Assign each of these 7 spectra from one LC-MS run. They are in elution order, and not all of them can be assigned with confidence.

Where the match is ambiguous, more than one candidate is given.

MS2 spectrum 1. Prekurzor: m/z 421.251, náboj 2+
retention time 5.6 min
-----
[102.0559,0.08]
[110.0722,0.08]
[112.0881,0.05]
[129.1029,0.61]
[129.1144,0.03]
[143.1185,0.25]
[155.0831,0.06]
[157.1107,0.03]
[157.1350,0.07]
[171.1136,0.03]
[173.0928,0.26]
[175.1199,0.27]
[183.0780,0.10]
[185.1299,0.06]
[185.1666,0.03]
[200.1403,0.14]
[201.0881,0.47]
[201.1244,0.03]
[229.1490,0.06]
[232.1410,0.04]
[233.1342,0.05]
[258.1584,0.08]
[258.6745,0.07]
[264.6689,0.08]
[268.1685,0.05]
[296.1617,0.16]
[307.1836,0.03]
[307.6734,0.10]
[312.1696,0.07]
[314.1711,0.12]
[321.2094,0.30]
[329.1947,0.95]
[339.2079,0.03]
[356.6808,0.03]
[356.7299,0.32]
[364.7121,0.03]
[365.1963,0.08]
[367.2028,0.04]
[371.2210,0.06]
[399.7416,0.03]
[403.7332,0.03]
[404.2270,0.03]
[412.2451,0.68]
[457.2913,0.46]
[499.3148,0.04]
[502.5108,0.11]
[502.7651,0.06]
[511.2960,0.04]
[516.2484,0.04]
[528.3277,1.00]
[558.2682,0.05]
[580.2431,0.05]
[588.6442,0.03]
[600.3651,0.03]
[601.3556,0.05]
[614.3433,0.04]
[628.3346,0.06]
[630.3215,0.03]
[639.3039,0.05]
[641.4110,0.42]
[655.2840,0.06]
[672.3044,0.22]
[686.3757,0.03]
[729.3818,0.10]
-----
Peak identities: y(1) +R at 175.1199, y(2) +G at 232.1410, y(3) +P at 329.1947, y(4) +K at 457.2913, y(4) 2+ at 229.1490, y(5) +A at 528.3277, y(5) 2+ at 264.6689, y(6) +L at 641.4110, y(6) 2+ at 321.2094, y(7) 2+ +A at 356.7299, b(2) +EA at 201.0881, b(3) +L at 314.1711, y(1)-H2O at 157.1107, y(3)-NH3 at 312.1696, y(5)-NH3 at 511.2960, b(2)-H2O at 183.0780, b(3)-H2O at 296.1617, b(4)-H2O at 367.2028, a(1) at 102.0559, a(2) at 173.0928, parent-H2O 2+ at 412.2451, int. PG at 155.0831, int. AL-CO at 157.1350, int. AL at 185.1299, int. AK at 200.1403, imm(R-NH3) at 112.0881, imm(R) at 129.1144
First choice: EALAKPGR 99%
Share of listed intensity explained: 70%
Bonds covered: 7 of 7
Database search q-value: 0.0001
Species: Acididesulfobacillus acetoxydans
Residues the ladder does not order: none

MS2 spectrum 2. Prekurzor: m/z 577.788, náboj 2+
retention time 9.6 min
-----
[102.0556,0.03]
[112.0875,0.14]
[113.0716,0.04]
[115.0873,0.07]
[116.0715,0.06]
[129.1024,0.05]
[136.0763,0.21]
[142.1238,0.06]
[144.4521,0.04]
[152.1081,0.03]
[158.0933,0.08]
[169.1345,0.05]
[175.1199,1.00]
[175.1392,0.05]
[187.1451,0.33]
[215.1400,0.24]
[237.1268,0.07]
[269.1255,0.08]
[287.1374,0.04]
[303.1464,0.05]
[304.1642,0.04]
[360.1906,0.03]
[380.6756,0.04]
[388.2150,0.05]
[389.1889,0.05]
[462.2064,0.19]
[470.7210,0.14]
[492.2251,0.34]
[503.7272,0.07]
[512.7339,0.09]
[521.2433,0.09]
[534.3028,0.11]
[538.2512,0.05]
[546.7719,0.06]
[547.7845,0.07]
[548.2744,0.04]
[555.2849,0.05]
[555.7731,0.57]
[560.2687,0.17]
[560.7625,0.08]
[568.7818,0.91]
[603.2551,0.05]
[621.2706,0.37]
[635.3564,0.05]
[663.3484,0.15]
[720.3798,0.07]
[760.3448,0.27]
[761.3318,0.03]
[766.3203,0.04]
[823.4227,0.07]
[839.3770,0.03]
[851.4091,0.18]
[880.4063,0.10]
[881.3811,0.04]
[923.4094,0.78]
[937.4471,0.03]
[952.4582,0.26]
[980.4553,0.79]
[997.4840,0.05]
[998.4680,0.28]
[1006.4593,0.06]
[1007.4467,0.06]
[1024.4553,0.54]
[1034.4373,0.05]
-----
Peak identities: y(1) +R at 175.1199, y(2) +E at 304.1642, y(4) +GM at 492.2251, y(5) +E at 621.2706, y(6) 2+ +R at 389.1889, y(7) 2+ +Y at 470.7210, y(8) 2+ +T at 521.2433, b(2) +LT at 215.1400, b(4) +YR at 534.3028, b(5) +E at 663.3484, b(7) +GM at 851.4091, b(8) +E at 980.4553, y(1)-NH3 at 158.0933, y(2)-NH3 at 287.1374, y(5)-H2O at 603.2551, y(6)-NH3 at 760.3448, y(6)-NH3 2+ at 380.6756, y(7)-NH3 at 923.4094, y(7)-NH3 2+ at 462.2064, y(8)-NH3 at 1024.4553, y(8)-NH3 2+ at 512.7339, b(3)-H2O at 360.1906, a(2) at 187.1451, a(5) at 635.3564, a(8) at 952.4582, parent-H2O 2+ at 568.7818, imm(E) at 102.0556, imm(R-NH3) at 112.0875, imm(Y) at 136.0763
First choice: LTYREGMER 99%
Share of listed intensity explained: 73%
Bonds covered: 7 of 8
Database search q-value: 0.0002
Species: Acididesulfobacillus acetoxydans
Residues the ladder does not order: G6-M7

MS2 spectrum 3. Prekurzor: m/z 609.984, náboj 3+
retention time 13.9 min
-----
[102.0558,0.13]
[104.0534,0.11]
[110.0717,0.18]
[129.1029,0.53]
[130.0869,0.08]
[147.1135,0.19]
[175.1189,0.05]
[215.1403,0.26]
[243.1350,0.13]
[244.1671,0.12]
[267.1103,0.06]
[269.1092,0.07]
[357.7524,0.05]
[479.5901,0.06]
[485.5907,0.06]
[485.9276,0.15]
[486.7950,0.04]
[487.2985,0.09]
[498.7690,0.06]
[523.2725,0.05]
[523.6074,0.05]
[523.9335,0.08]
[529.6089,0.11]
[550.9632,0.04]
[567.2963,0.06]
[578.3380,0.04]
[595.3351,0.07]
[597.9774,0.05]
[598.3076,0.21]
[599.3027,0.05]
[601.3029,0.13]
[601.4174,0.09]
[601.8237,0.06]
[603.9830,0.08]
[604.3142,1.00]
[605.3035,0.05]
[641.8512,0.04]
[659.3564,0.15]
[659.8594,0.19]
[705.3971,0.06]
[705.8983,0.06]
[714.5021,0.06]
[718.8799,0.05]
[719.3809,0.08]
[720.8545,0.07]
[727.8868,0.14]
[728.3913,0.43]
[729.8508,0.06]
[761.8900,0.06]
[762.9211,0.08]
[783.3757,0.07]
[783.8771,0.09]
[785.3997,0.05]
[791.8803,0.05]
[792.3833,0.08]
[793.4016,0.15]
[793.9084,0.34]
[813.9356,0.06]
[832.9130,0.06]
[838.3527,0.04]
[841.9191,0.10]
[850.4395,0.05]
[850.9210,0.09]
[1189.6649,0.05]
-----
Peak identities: y(1) +K at 147.1135, y(5) at 601.4174, y(6) +I at 714.5021, y(6) 2+ at 357.7524, y(8) 2+ +EE at 486.7950, y(11) 2+ +ETD at 659.3564, y(12) 2+ +H at 727.8868, y(12) 3+ at 485.5907, y(13) 2+ +M at 793.4016, b(2) +EL at 243.1350, b(13) 2+ at 791.8803, y(1)-H2O at 129.1029, y(1)-NH3 at 130.0869, y(12)-H2O 2+ at 718.8799, b(13)-NH3 2+ at 783.3757, a(1) at 102.0558, a(2) at 215.1403, parent-H2O 3+ at 603.9830, int. HE at 267.1103, int. MH at 269.1092, imm(M) at 104.0534, imm(H) at 110.0717, y(11) 2+ isotope at 659.8594, y(12)-H2O 2+ isotope at 719.3809, b(13)-NH3 2+ isotope at 783.8771, b(13) 2+ isotope at 792.3833
First choice: ELMHETDEEIARKVK 99%
Share of listed intensity explained: 43%
Bonds covered: 8 of 14
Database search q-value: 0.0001
Species: Acididesulfobacillus acetoxydans
Residues the ladder does not order: E1-L2, E5-D7, A11-K13

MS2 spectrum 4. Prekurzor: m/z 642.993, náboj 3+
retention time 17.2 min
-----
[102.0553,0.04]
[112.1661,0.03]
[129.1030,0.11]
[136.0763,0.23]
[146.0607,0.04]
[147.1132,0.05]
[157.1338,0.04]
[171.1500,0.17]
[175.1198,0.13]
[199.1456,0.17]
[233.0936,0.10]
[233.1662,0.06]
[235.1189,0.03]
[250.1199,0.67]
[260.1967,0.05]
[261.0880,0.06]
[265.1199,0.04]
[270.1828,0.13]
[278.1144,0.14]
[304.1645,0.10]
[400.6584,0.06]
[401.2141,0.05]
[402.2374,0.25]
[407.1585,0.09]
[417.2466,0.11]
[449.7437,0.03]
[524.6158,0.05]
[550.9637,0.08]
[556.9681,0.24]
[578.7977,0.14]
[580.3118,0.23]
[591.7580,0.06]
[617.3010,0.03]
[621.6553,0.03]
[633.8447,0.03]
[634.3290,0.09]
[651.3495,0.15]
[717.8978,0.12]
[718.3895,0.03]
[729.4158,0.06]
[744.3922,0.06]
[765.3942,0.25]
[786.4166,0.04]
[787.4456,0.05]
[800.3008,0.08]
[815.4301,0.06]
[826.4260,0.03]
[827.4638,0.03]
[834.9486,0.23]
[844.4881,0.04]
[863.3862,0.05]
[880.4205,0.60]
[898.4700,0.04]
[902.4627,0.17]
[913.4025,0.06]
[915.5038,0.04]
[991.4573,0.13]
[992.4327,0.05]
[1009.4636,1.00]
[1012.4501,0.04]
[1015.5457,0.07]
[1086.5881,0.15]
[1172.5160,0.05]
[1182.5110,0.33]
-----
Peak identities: y(1) +K at 147.1132, y(7) at 787.4456, y(8) +Q at 915.5038, b(6) 2+ at 400.6584, b(7) +L at 913.4025, y(1)-H2O at 129.1030, y(8)-NH3 at 898.4700, y(8)-NH3 2+ at 449.7437, parent-CH4SO 3+ at 621.6553, imm(Y) at 136.0763
First choice: M[Oxidation]RSYMDLVQAANQQKK 70%; or MRSYM[Oxidation]DLVQAANQQKK 15%
Positional isomers that this scan does not fully resolve.
Species: Acididesulfobacillus acetoxydans
Probable co-eluting peptide: NYEDNAYLER, charge 2, m/z 643.79; its peaks: y(1) at 175.1198, b(2) at 278.1144, y(2) at 304.1645, b(3) at 407.1585, y(3) at 417.2466, y(4) at 580.3118, y(5) at 651.3495, y(6) at 765.3942, y(7) at 880.4205, y(8) at 1009.4636

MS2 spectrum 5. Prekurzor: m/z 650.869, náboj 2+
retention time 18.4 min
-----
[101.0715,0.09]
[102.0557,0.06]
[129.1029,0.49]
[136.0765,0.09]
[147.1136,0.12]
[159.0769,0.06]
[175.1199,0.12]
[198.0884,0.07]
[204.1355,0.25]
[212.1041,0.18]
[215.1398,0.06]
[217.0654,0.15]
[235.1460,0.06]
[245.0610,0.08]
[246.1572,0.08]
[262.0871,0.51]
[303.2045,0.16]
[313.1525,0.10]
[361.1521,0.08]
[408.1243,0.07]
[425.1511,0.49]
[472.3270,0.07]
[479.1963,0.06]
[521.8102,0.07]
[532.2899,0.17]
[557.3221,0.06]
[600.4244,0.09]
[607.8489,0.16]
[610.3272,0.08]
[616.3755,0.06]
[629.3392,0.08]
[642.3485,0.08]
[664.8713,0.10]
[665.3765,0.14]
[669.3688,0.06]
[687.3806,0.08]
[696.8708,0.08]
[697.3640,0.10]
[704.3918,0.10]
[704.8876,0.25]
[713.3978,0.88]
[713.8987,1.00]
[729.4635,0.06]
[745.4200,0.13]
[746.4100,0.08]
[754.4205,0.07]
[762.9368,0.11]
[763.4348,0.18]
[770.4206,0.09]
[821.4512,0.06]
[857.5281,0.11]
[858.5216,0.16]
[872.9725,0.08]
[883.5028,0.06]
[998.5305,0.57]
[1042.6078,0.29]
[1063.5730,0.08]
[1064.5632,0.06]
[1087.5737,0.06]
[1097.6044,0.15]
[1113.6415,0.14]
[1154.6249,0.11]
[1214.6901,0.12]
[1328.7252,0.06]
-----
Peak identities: y(1) +K at 147.1136, y(2) +G at 204.1355, y(3) +V at 303.2045, b(6) at 669.3688, b(7) +T at 770.4206, b(8) +L at 883.5028, b(9) +D at 998.5305, b(10) +V at 1097.6044, b(11) +G at 1154.6249, y(1)-H2O at 129.1029, parent-NH3 2+ at 642.3485, imm(E) at 102.0557
First choice: RVNLGETLDVGK 99%
Share of listed intensity explained: 22%
Bonds covered: 6 of 11
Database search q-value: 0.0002
Species: Acididesulfobacillus acetoxydans
Residues the ladder does not order: R1-E6

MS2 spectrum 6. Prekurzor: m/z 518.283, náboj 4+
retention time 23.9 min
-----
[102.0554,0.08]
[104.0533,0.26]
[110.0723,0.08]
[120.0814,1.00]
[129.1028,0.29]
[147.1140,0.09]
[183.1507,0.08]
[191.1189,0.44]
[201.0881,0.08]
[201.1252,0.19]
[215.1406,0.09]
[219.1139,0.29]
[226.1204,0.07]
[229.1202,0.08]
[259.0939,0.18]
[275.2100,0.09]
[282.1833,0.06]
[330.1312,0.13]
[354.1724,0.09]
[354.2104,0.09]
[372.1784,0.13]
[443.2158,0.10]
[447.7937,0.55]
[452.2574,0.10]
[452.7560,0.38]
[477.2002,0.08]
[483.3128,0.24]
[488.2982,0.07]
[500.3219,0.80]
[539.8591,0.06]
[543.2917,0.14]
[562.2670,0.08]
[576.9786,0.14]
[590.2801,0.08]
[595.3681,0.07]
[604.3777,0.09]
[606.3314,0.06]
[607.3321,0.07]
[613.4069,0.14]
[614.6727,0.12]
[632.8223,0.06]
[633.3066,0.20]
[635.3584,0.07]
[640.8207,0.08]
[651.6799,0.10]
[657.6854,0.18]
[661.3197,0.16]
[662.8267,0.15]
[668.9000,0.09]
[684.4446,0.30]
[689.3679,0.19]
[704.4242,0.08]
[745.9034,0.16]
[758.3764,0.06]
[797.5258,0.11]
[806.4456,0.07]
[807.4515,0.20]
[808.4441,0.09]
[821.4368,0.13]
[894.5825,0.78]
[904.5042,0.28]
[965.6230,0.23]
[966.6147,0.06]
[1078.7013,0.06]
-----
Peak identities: y(5) at 488.2982, y(6) +F at 635.3584, y(8) +GE at 821.4368, y(12) 2+ at 632.8223, y(13) 2+ +L at 689.3679, y(14) 2+ +I at 745.9034, y(15) 3+ +H at 543.2917, y(16) 3+ +T at 576.9786, y(17) 3+ +I at 614.6727, y(18) 3+ +E at 657.6854, b(2) +VE at 229.1202, a(2) at 201.1252, int. LEE at 372.1784, imm(E) at 102.0554, imm(H) at 110.0723, imm(F) at 120.0814
First choice: VEITHILEEGKGEFAGKGR 99%
Share of listed intensity explained: 25%
Bonds covered: 10 of 18
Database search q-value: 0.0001
Species: Acididesulfobacillus acetoxydans
Residues the ladder does not order: E8-K11, G12-E13, A15-R19
Probable co-eluting peptide: FAEEIAPLAIPQKK, charge 3, m/z 518.97; its peaks: y(1) at 147.1140, b(2) at 219.1139, y(2) at 275.2100, b(4) at 477.2002, y(4) at 500.3219, y(5) at 613.4069, y(6) at 684.4446, b(7) at 758.3764, y(7) at 797.5258, y(8) at 894.5825, y(9) at 965.6230, y(10) at 1078.7013

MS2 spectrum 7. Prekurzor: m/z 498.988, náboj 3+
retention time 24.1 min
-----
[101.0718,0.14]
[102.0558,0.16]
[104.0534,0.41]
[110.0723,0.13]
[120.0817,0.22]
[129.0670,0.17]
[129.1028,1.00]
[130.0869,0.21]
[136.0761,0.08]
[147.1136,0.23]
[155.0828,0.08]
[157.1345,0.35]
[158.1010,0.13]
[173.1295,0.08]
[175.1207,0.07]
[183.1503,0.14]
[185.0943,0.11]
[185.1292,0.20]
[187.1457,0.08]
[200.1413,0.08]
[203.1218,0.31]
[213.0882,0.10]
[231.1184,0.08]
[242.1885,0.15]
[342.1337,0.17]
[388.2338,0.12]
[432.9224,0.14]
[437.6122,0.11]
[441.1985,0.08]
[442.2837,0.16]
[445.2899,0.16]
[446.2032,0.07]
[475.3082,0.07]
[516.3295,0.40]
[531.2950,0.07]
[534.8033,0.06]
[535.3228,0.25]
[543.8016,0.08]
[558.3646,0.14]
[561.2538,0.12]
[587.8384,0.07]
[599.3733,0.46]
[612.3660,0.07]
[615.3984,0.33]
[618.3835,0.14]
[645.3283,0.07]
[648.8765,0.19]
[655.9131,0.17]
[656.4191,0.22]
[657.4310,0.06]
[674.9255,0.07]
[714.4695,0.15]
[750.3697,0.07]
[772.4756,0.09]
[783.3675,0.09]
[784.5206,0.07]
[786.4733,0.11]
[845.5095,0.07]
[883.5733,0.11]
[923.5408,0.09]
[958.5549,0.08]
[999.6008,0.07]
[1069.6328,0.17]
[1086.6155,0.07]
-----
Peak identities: y(1) +K at 147.1136, y(8) at 883.5733, y(8) 2+ at 442.2837, y(10) +AD at 1069.6328, y(10) 2+ at 535.3228, y(11) 2+ +K at 599.3733, y(12) 2+ +L at 655.9131, y(12) 3+ at 437.6122, y(13) 3+ +L at 475.3082, b(2) +AL at 185.1292, b(6) at 612.3660, b(12) 2+ at 618.3835, b(13) 2+ +L at 674.9255, y(1)-H2O at 129.1028, y(1)-NH3 at 130.0869, y(2)-H2O at 242.1885, a(2) at 157.1345, y(12) 2+ isotope at 656.4191
First choice: ALLKADVSLRPALK 90%
Share of listed intensity explained: 42%
Bonds covered: 7 of 13
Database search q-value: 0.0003
Species: Acididesulfobacillus acetoxydans
Residues the ladder does not order: A5-D6, V7-A12
Probable co-eluting peptide: MVNIAM[Oxidation]HGHNPVLSEMVVAAARK, charge 5, m/z 499.06; its peaks: b(2) at 231.1184, y(4) at 445.2899, y(5) at 516.3295, y(6) at 615.3984, y(8) at 845.5095

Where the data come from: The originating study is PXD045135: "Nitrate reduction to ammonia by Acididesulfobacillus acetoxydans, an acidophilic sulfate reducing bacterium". The sample comes from Acididesulfobacillus acetoxydans. Peptides were produced with trypsin as the protease. Fragmentation was carried out by HCD, with Orbitrap Exploris 480 as the instrument.